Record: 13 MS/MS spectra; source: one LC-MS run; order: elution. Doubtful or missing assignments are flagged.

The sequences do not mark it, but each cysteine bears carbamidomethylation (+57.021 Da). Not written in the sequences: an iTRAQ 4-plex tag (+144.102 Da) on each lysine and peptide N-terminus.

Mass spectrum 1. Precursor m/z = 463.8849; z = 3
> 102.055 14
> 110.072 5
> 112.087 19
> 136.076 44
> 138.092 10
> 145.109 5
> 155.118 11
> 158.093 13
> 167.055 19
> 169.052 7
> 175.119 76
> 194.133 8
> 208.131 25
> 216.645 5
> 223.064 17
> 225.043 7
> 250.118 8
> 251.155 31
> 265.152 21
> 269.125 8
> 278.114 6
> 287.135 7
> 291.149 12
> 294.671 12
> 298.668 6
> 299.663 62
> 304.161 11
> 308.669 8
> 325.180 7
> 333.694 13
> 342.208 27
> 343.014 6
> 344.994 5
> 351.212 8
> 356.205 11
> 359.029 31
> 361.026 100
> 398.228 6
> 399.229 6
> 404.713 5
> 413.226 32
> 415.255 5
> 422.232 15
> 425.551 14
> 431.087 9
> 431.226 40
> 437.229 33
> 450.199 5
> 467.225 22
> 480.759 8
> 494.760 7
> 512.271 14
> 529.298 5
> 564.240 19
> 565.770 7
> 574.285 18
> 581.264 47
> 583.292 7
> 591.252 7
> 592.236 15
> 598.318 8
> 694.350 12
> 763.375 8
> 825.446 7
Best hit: NRNS[Phospho]INYER
Reliability: near certain, 99%
Fragment ions:
Imm-E 102.06
Imm-R-17 112.09
Imm-Y 136.08
whole tag 145.11
y1-17 158.09
y1 175.12
b2^2 208.13
internal-NY-28 250.12
b3^2 265.15
internal-NY 278.11
y2-17 287.14
b4-98^2 299.66
y2 304.16
b5-98^2 356.21
b2-17 398.23
b6-98^2 413.23
b2 415.26
p-98^3 431.23
y3-17 450.20
y3 467.23
b7-98^2 494.76
b3-17 512.27
b3 529.30
y4-17 564.24
y4 581.26
b4-98 598.32
y5 694.35
y6-98 763.38
b6-98 825.45

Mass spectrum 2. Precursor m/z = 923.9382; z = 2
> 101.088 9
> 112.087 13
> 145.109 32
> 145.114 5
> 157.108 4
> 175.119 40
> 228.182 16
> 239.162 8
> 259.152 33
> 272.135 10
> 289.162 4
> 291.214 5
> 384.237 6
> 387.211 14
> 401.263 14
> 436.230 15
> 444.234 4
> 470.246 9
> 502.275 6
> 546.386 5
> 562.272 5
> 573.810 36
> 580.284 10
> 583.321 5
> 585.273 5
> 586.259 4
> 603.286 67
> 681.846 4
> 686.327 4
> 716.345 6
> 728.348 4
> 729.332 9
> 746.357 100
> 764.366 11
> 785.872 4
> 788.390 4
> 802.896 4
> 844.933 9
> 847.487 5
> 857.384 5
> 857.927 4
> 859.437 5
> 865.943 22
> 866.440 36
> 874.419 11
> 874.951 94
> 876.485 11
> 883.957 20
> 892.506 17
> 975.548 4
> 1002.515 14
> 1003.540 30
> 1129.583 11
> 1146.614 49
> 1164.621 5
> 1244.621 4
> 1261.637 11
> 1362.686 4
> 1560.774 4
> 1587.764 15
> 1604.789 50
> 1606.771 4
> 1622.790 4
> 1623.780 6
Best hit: NQTDKQPS[Phospho]GSFNR
Reliability: likely, 70%
Other contenders: NQTDKQPSGS[Phospho]FNR (long shot, 25%)
Same sequence; the site is what is uncertain.
Fragment ions for the leading candidate:
Imm-R-17 112.09
whole tag 145.11
y1-18 157.11
y1 175.12
b1 259.15
y2-17 272.14
y2 289.16
b2 387.21
internal-KQ 401.26
y3 436.23
b3-18 470.25
b6^2 502.28
y5-18 562.27
y9-98^2 573.81
y5 580.28
b4-18 585.27
b4-17 586.26
b4 603.29
y11-98^2 681.85
y7-98 746.36
y8-98 874.42
p-98^2 874.95
a6 975.55
b6 1003.54
y9-98 1146.61
y10-98 1261.64
y11-98 1362.69

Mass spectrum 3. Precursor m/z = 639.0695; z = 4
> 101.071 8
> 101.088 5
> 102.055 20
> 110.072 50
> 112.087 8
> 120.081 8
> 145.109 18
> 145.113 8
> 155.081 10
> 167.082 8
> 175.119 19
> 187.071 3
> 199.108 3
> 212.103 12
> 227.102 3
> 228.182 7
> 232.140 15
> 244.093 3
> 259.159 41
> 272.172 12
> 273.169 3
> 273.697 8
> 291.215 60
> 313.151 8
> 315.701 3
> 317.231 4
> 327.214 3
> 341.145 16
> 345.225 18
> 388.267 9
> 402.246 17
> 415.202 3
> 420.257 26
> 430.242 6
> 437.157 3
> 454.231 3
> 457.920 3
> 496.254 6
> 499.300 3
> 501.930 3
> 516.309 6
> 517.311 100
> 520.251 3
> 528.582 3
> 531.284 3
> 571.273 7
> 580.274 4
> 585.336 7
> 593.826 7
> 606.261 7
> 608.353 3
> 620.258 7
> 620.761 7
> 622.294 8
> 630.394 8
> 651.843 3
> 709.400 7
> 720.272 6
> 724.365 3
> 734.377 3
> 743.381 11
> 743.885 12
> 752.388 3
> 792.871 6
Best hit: SLPPSTHPRS[Phospho]PSDPGGELPEK
Reliability: toss-up, 40%
Other contenders: SLPPS[Phospho]THPRSPSDPGGELPEK (long shot, 30%); SLPPST[Phospho]HPRSPSDPGGELPEK (long shot, 15%)
Same sequence; the site is what is uncertain.
Fragment ions for the leading candidate:
Imm-E 102.06
Imm-H 110.07
Imm-R-17 112.09
whole tag 145.11
internal-PG 155.08
internal-GE 187.07
internal-PE-28 199.11
internal-PGG 212.10
internal-PE 227.10
b1 232.14
internal-GGE 244.09
y3^2 259.16
y1 291.22
y4^2 315.70
a2 317.23
b2-18 327.21
internal-PGGE 341.15
b2 345.23
y2-18 402.25
y2 420.26
internal-PGGEL 454.23
y3-18 499.30
y3 517.31
internal-PPSTH 520.25
b13^3 528.58
b10-98^2 593.83
b5-18 608.35
y4 630.39
b6-18 709.40
internal-PRS[Phospho]PSD 720.27
b13-98^2 743.38
b13-98^2 M+1 743.89

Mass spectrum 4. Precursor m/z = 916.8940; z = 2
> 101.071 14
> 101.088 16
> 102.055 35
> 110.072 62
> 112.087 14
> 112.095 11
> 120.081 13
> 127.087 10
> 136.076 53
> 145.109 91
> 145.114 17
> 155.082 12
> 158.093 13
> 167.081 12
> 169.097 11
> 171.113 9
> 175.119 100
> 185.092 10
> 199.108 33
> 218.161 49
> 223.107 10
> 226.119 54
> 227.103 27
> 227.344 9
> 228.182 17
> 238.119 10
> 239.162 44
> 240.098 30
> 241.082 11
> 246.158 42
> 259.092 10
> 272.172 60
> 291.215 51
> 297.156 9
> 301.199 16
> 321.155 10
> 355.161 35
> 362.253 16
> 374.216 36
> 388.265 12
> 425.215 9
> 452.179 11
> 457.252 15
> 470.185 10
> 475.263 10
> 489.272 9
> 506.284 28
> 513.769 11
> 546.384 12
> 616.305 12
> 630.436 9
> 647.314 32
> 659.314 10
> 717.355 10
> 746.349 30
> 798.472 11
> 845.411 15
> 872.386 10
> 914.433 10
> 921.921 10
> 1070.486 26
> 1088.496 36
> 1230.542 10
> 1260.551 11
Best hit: TQTGDSSS[Phospho]VSSFSYR
Reliability: toss-up, 55%
Other contenders: TQTGDS[Phospho]SSVSSFSYR (long shot, 30%); TQTGDSS[Phospho]SVSSFSYR (long shot, 15%)
Same sequence; the site is what is uncertain.
Fragment ions for the leading candidate:
Imm-Q 101.07
Imm-R-17 112.09
Imm-F 120.08
Imm-Y 136.08
whole tag 145.11
y1-17 158.09
y1 175.12
a1 218.16
b1 246.16
y2-17 321.16
b2 374.22
y3 425.22
b3-18 457.25
b3 475.26
b5 647.31
y5 659.31
y6 746.35
y7 845.41
y8-98 914.43
y10-98 1088.50
y12-98 1260.55

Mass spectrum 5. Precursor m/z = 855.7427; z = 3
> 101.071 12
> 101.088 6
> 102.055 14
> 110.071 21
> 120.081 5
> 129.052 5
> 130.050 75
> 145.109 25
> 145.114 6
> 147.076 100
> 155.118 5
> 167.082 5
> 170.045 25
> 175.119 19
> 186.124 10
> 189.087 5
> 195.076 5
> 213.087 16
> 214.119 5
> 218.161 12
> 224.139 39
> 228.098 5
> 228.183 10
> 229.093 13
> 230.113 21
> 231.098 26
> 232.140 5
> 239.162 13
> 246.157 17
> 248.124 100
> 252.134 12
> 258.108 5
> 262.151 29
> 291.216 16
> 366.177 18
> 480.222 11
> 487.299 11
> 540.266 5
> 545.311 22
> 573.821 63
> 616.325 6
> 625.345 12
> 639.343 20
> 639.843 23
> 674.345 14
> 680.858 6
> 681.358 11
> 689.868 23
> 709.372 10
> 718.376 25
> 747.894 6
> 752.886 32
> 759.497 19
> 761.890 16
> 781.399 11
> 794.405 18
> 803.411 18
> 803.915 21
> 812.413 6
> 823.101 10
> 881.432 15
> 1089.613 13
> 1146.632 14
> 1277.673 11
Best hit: TLQKSENGMTGS[Phospho]TSSLNNVTQ
Reliability: long shot, 25%
Other contenders: TLQKSENGMTGSTSS[Phospho]LNNVTQ (long shot, 25%); TLQKSENGMTGSTS[Phospho]SLNNVTQ (long shot, 20%); TLQKSENGMT[Phospho]GSTSSLNNVTQ (long shot, 15%)
Same sequence; the site is what is uncertain.
Fragment ions for the leading candidate:
Imm-Q 101.07
Imm-E 102.06
y1-17 130.05
whole tag 145.11
y1 147.08
internal-NV-28 186.12
internal-TS 189.09
internal-NV 214.12
a1 218.16
internal-NN 229.09
y2-18 230.11
y2-17 231.10
b1 246.16
y2 248.12
b3 487.30
b7^2 545.31
b8^2 573.82
b9^2 639.34
b9^2 M+1 639.84
b10-18^2 680.86
b10-17^2 681.36
b10^2 689.87
b11-18^2 709.37
b11^2 718.38
b12-98^2 752.89
b4 759.50
b13-98^2 803.41
b13-98^2 M+1 803.92
b7 1089.61
b8 1146.63
b9 1277.67

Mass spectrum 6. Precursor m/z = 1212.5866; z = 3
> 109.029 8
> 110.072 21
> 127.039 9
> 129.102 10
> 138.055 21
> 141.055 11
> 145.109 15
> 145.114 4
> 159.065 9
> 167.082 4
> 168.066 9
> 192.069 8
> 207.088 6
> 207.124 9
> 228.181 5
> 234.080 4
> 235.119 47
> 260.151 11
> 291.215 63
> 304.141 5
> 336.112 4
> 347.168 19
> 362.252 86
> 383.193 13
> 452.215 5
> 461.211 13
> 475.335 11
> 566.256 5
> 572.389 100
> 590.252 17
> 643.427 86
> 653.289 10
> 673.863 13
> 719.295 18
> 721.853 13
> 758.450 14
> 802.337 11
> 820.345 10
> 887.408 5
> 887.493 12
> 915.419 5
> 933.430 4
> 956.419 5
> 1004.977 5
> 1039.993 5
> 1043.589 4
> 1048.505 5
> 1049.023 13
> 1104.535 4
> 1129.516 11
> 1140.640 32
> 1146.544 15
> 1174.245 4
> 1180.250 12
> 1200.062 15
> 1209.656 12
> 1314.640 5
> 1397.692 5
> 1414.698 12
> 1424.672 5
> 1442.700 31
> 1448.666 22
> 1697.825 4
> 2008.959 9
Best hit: SDNEETLGRPAQPPNAGESPHS[Phospho]PGVEDAPIAK
Reliability: near certain, 98%
Fragment ions:
Imm-H 110.07
whole tag 145.11
internal-PH-28 207.12
internal-PH 235.12
y1 291.22
b2 347.17
y2 362.25
internal-PGVE 383.19
b3 461.21
y3 475.34
internal-PPNAGE 566.26
y4 572.39
b4 590.25
y5 643.43
y12-98^2 673.86
b5 719.30
b12^2 721.85
y6 758.45
b6-18 802.34
b6 820.35
y7 887.49
b7-18 915.42
b7 933.43
y19-18^2 1039.99
y9 1043.59
b9-17 1129.52
y10 1140.64
b9 1146.54
y11-98 1209.66
b11 1314.64
a12 1414.70
b12 1442.70

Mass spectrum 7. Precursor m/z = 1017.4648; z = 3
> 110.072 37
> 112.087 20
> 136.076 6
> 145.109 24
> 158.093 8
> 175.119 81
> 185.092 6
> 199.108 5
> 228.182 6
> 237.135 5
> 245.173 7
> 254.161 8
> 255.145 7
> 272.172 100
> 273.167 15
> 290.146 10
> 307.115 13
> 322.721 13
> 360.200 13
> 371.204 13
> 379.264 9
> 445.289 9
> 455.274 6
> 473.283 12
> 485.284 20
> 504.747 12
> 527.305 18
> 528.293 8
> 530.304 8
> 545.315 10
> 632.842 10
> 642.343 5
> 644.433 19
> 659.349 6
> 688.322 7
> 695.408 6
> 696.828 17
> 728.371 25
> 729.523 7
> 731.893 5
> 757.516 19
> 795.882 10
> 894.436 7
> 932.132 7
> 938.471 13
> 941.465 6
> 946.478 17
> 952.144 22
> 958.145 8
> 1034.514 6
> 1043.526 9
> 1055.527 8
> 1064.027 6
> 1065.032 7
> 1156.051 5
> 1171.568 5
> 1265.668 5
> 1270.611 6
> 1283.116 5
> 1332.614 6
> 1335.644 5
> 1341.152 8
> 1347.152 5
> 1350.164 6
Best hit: QSLGES[Phospho]PRTLS[Phospho]PTPSAEGYQDVRDR
Reliability: likely, 75%
Other contenders: QSLGES[Phospho]PRTLSPT[Phospho]PSAEGYQDVRDR (long shot, 15%); QSLGES[Phospho]PRT[Phospho]LSPTPSAEGYQDVRDR (long shot, 10%)
Same sequence; the site is what is uncertain.
Fragment ions for the leading candidate:
Imm-R-17 112.09
Imm-Y 136.08
whole tag 145.11
y1-17 158.09
y1 175.12
a1 245.17
b1 273.17
y2 290.15
b2 360.20
internal-DVR 371.20
a3 445.29
b3-18 455.27
b3 473.28
y8^2 504.75
y4-18 527.31
y4-17 528.29
b4 530.30
y4 545.32
b5 659.35
y12-17^2 688.32
y12^2 696.83
b6-98 728.37
y14^2 795.88
y19-98^2 1064.03

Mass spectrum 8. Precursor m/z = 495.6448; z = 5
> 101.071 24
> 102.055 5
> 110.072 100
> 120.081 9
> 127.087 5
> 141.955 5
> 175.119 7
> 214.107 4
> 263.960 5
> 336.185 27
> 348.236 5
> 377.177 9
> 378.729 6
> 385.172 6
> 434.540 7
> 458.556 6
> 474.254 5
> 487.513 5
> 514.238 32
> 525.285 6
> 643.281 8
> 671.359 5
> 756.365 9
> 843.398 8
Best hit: RVS[Phospho]SDLQHATAQLSLEHRDS
Reliability: toss-up, 55%
Other contenders: RVSS[Phospho]DLQHATAQLSLEHRDS (long shot, 35%)
Same sequence; the site is what is uncertain.
Fragment ions for the leading candidate:
Imm-Q 101.07
Imm-E 102.06
Imm-H 110.07
b5-98^2 336.19
y3 377.18
b5^2 385.17
y4 514.24
b8-98^2 525.29
y5 643.28
b5-98 671.36
y6 756.37
y7 843.40

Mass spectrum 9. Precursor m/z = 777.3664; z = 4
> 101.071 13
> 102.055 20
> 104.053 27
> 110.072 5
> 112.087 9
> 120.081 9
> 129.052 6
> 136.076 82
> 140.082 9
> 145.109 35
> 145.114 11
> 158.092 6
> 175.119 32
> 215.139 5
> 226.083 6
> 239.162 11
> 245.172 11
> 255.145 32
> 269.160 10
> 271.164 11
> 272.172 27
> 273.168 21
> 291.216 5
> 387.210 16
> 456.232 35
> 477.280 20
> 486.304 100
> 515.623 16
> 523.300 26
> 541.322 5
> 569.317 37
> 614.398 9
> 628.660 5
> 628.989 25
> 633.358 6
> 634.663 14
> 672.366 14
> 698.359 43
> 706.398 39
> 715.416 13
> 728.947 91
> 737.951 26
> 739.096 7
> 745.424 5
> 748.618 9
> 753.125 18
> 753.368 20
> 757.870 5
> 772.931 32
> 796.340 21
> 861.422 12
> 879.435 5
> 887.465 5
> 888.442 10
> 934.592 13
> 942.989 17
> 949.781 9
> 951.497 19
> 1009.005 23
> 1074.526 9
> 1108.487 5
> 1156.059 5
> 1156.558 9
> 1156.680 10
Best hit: QNS[Phospho]LEYMDQNDDRLKSEADTLPR
Reliability: near certain, 99%
Fragment ions:
Imm-Q 101.07
Imm-E 102.06
Imm-M 104.05
Imm-R-17 112.09
Imm-Y 136.08
whole tag 145.11
y1-17 158.09
y1 175.12
internal-TL 215.14
a1 245.17
y2-17 255.15
y2 272.17
b1 273.17
b2 387.21
b3-98 456.23
y11^3 477.28
y4 486.30
y12^3 515.62
b4-98 569.32
y15^3 634.66
y6 672.37
b5-98 698.36
y11^2 715.42
y12^2 772.93
b5 796.34
b6-98 861.42
y14^2 887.47
y8 888.44
y15-17^2 942.99
y15^2 951.50
y16^2 1009.01
y17^2 1074.53
y18^2 1156.06
y18^2 M+1 1156.56

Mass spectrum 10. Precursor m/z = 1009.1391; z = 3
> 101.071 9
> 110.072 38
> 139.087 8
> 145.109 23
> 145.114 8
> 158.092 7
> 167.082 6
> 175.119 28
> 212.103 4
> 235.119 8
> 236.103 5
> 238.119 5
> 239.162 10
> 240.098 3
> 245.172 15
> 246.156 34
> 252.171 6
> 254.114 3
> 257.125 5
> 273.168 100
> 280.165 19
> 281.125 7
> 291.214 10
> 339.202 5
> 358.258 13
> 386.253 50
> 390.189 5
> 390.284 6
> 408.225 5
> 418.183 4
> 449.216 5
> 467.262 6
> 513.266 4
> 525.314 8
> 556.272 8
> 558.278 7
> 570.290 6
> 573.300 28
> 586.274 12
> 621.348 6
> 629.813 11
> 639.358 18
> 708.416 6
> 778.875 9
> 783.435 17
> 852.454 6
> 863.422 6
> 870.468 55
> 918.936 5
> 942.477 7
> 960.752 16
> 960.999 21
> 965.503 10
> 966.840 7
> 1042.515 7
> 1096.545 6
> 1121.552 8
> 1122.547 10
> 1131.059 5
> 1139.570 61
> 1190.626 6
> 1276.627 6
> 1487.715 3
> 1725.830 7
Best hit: QIPSS[Phospho]PLQQPAS[Phospho]PNHPGDSPLPTEAR
Reliability: very likely, 85%
Other contenders: QIPS[Phospho]SPLQQPAS[Phospho]PNHPGDSPLPTEAR (long shot, 15%)
Same sequence; the site is what is uncertain.
Fragment ions for the leading candidate:
Imm-Q 101.07
Imm-H 110.07
whole tag 145.11
y1-17 158.09
y1 175.12
internal-PN 212.10
internal-HP 235.12
a1 245.17
y2 246.16
internal-QQ 257.13
b1 273.17
internal-PLQ 339.20
a2 358.26
b2 386.25
internal-PLQQ 467.26
y5-17 556.27
y11^2 570.29
y5 573.30
y12-18^2 629.81
b5-98 639.36
y15-98^2 778.88
y7 783.44
y8-18 852.45
y8 870.47
y10 1042.52
y11-18 1121.55
y11-17 1122.55
y11 1139.57
y12 1276.63
y14 1487.72

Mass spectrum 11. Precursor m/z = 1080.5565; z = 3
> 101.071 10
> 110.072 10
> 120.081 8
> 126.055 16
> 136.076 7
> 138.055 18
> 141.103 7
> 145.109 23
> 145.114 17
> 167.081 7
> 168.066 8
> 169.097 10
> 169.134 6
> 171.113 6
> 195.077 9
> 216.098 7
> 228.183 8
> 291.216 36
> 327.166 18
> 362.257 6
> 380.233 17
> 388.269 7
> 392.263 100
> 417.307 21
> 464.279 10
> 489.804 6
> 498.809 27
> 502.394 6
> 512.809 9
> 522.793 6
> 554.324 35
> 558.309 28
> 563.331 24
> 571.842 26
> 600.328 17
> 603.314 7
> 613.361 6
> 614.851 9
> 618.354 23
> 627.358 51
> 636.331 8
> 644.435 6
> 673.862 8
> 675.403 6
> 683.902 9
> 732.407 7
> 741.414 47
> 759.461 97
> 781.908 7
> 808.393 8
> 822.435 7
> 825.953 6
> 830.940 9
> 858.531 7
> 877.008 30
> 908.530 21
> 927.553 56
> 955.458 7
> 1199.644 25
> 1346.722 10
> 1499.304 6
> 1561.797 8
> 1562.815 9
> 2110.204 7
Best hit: KLGGDVS[Phospho]PTQIDVSQFGSFKEDTK
Reliability: near certain, 99%
Fragment ions:
Imm-Q 101.07
Imm-F 120.08
whole tag 145.11
internal-LG 171.11
internal-SQ 216.10
y1 291.22
internal-PTQ 327.17
b5^2 380.23
y2 392.26
b1 417.31
b7-98^2 464.28
a2 502.39
b8-98^2 512.81
b9-98^2 563.33
y8^2 600.33
b9-18^2 603.31
b10-98^2 627.36
y4 636.33
b4 644.44
y9^2 673.86
b11-98^2 683.90
b12-98^2 741.41
b5 759.46
y12-17^2 822.44
y12^2 830.94
b6 858.53
y5 908.53
b7-98 927.55
y8 1199.64
y9 1346.72
y11 1561.80

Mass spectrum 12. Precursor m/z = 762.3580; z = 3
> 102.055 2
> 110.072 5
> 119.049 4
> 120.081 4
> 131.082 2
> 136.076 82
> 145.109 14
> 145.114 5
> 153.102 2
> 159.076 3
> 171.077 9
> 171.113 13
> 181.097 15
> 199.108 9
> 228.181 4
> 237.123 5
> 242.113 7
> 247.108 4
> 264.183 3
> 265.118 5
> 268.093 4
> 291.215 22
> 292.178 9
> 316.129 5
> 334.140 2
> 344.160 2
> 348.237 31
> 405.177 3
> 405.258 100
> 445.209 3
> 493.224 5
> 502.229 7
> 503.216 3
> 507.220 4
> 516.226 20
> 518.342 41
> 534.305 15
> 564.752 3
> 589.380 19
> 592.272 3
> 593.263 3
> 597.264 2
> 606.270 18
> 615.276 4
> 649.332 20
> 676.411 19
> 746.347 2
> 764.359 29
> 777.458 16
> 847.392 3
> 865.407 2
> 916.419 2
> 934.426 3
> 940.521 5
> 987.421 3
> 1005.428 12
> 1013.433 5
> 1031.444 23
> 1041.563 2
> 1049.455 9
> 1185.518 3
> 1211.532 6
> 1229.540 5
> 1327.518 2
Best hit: FLEDDTS[Phospho]DPTYTSALGGK
Reliability: very likely, 95%
Fragment ions:
Imm-E 102.06
Imm-F 120.08
internal-SA-28 131.08
Imm-Y 136.08
whole tag 145.11
internal-SA 159.08
internal-LG 171.11
internal-PT-18 181.10
internal-PT 199.11
internal-TY-28 237.12
internal-TY-18 247.11
a1 264.18
internal-TY 265.12
y1 291.22
b1 292.18
y2 348.24
b2 405.26
y4 518.34
b3 534.31
y5 589.38
b4 649.33
y6 676.41
b5-18 746.35
b5 764.36
y7 777.46
b6-18 847.39
b6 865.41
b7-98 934.43
y8 940.52
y9 1041.56
b8-98 1049.46
b10-18 1327.52

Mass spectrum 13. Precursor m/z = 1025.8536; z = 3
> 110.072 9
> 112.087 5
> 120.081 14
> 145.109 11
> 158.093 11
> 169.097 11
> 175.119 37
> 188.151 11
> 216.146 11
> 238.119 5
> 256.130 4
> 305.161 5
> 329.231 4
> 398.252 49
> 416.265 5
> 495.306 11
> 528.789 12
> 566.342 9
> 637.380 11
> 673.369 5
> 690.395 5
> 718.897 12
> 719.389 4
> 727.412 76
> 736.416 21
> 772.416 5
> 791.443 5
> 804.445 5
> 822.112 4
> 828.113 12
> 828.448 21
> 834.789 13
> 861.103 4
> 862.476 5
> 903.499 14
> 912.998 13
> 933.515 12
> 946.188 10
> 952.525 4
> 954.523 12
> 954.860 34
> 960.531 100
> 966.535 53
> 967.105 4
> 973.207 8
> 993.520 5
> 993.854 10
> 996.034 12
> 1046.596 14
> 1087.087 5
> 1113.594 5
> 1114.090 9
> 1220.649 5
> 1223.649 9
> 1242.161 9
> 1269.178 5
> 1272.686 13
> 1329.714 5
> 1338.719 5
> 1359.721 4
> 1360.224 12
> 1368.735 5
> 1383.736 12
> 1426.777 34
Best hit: ALS[Phospho]PAAPRPSRGPS[Phospho]PGPELAATPASIFR
Reliability: very likely, 85%
Other contenders: ALS[Phospho]PAAPRPS[Phospho]RGPSPGPELAATPASIFR (long shot, 10%)
Same sequence; the site is what is uncertain.
Fragment ions for the leading candidate:
Imm-R-17 112.09
Imm-F 120.08
whole tag 145.11
y1-17 158.09
y1 175.12
a1 188.15
b1 216.15
internal-PAS-18 238.12
internal-PAS 256.13
y2-17 305.16
b2 329.23
b3-98 398.25
b4-98 495.31
b5-98 566.34
b6-98 637.38
y6-17 673.37
y6 690.40
y7 791.44
y8 862.48
y18-98^2 903.50
y9 933.52
y10 1046.60
y12 1272.69
y13 1329.71
y14 1426.78

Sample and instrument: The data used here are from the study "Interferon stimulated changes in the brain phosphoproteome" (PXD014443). The specimen is from Mus musculus. The sample: material: primary astrocytes; extract: singly phosphorylated peptides; fraction: 2. The proteins underwent trypsin digestion. Instrument of acquisition: Q Exactive.